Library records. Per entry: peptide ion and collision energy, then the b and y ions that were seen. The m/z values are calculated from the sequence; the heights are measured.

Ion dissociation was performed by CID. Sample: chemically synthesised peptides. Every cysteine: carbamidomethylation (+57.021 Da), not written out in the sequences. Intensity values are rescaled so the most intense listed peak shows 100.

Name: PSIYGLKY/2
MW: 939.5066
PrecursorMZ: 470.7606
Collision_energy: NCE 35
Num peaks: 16
182.081 41 y1
185.092 33 b2
298.176 26 b3
310.176 37 y2
322.176 2 y5(2+)
378.718 6 y6(2+)
380.224 9 b7(2+)
423.260 7 y3
461.239 84 b4
480.282 38 y4
518.261 7 b5
631.345 67 b6
643.345 100 y5
756.429 72 y6
759.440 59 b7
843.461 53 y7

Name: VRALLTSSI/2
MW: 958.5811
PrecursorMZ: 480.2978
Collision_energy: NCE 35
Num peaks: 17
219.134 60 y2
220.653 4 b4(2+)
256.177 10 b2
306.166 41 y3
327.214 4 b3
371.235 14 b7(2+)
407.214 68 y4
414.751 49 b8(2+)
430.764 2 y8(2+)
440.298 42 b4
520.298 27 y5
553.382 100 b5
633.382 2 y6
654.430 88 b6
704.419 10 y7
741.462 89 b7
828.494 72 b8

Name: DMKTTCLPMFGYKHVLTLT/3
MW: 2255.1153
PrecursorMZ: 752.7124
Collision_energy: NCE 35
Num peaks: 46
233.150 4 y2
247.075 2 b2
334.197 3 y3
342.208 5 y6(2+)
369.151 2 b6(2+)
375.170 4 b3
425.694 3 b7(2+)
447.281 4 y4
474.220 18 b8(2+)
476.217 8 b4
487.787 7 y8(2+)
516.298 4 y9(2+)
539.740 7 b9(2+)
546.350 3 y5
577.265 5 b5
589.832 9 y10(2+)
613.274 8 b10(2+)
641.785 21 b11(2+)
655.352 4 y11(2+)
683.409 9 y6
703.879 49 y12(2+)
723.317 5 b12(2+)
737.296 13 b6
760.421 2 y13(2+)
787.364 6 b13(2+)
811.504 5 y7
840.436 9 y14(2+)
850.380 39 b7
855.894 9 b14(2+)
890.960 15 y15(2+)
905.428 46 b15(2+)
941.484 63 y16(2+)
947.432 9 b8
961.970 100 b16(2+)
974.567 4 y8
1005.531 17 y17(2+)
1012.494 63 b17(2+)
1031.588 12 y9
1069.036 17 b18(2+)
1078.473 17 b9
1178.657 6 y10
1225.541 3 b10
1282.563 2 b11
1309.697 1 y11
1406.750 4 y12
1445.626 1 b12

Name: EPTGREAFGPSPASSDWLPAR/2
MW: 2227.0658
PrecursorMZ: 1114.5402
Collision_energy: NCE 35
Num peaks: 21
343.209 2 y3
456.293 1 y4
642.372 61 y5
670.315 2 b6
757.399 2 y6
888.421 2 b8
931.463 2 y8
945.442 2 b9
950.969 2 y18(2+)
1001.492 12 y19(2+)
1002.500 2 y9
1042.495 2 b10
1050.019 100 y20(2+)
1099.553 6 y10
1283.638 5 y12
1340.659 9 y13
1487.728 3 y14
1558.765 5 y15
1586.708 35 b16
1687.807 2 y16
1885.871 2 b18

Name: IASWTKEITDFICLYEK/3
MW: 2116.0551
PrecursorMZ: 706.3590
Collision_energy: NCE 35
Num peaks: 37
272.160 2 b3
276.155 3 y2
356.670 2 y5(2+)
413.212 6 y6(2+)
439.219 15 y3
458.240 3 b4
465.258 2 b8(2+)
486.747 6 y7(2+)
515.782 4 b9(2+)
544.260 5 y8(2+)
552.303 10 y4
559.287 3 b5
573.295 14 b10(2+)
594.784 11 y9(2+)
646.830 28 b11(2+)
651.326 1 y10(2+)
687.382 4 b6
712.333 29 y5
779.895 6 y12(2+)
783.387 13 b13(2+)
816.425 6 b7
825.417 29 y6
830.419 19 y13(2+)
839.929 15 b14(2+)
921.461 13 b15(2+)
923.458 15 y14(2+)
929.509 11 b8
966.974 100 y15(2+)
972.486 14 y7
985.982 19 b16(2+)
1002.493 10 y16(2+)
1030.557 6 b9
1087.513 8 y8
1145.584 5 b10
1188.561 6 y9
1292.652 7 b11
1405.736 2 b12

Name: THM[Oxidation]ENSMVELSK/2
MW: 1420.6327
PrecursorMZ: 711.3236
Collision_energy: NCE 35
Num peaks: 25
234.145 7 y2
239.114 30 b2
347.229 9 y3
353.694 2 y6(2+)
386.149 8 b3
454.231 1 y8(2+)
473.691 2 b8(2+)
476.271 17 y4
515.192 7 b4
538.213 4 b9(2+)
575.340 8 y5
592.270 2 y10(2+)
594.755 3 b10(2+)
629.235 16 b5
638.271 3 b11(2+)
660.800 35 y11(2+)
793.412 10 y7
847.307 6 b7
907.455 15 y8
946.376 16 b8
1036.498 32 y9
1075.418 16 b9
1183.533 100 y10
1188.502 15 b10
1275.534 7 b11

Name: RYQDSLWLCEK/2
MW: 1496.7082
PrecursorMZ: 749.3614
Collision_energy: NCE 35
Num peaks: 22
276.155 6 y2
320.172 2 b2
436.186 39 y3
448.230 4 b3
475.230 3 b7(2+)
531.772 3 b8(2+)
549.270 32 y4
563.257 100 b4
589.779 1 y9(2+)
611.787 1 b9(2+)
650.289 8 b5
735.349 29 y5
763.373 32 b6
848.433 5 y6
935.466 90 y7
949.453 65 b7
1050.492 4 y8
1062.537 86 b8
1178.551 2 y9
1222.567 27 b9
1341.614 4 y10
1351.610 32 b10